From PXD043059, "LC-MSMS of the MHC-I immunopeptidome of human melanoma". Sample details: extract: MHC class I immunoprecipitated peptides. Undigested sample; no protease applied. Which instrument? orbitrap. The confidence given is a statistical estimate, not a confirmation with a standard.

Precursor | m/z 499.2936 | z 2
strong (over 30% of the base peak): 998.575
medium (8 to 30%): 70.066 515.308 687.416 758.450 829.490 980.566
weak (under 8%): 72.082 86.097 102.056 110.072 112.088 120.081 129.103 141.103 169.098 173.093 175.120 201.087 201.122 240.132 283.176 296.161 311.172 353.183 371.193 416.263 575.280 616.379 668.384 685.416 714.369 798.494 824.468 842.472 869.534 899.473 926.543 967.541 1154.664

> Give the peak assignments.
175.120 = y1 +R, 416.263 = y4 +AVA, 616.379 = y6 +TV, 687.416 = y7 +A, 758.450 = y8 +A, 829.490 = y9 +A, 926.543 = y10 +P, 169.098 = b2 +AP, 240.132 = b3 +A, 311.172 = b4 +A, 141.103 = a2, 283.176 = a4, 70.066 = immonium P, 72.082 = immonium V, 112.088 = immonium R-NH3

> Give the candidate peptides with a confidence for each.
APAAATVAVAR (confidence 99%)

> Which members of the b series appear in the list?
b2, b3 and b4.

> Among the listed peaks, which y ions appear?
y1, y4, y6, y7, y8, y9 and y10.

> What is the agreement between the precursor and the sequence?
The computed m/z is 499.2931; the error is therefore +1.0 ppm.

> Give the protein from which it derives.
Zinc finger RNA-binding protein (ZFR, Q96KR1), residues 81 to 91.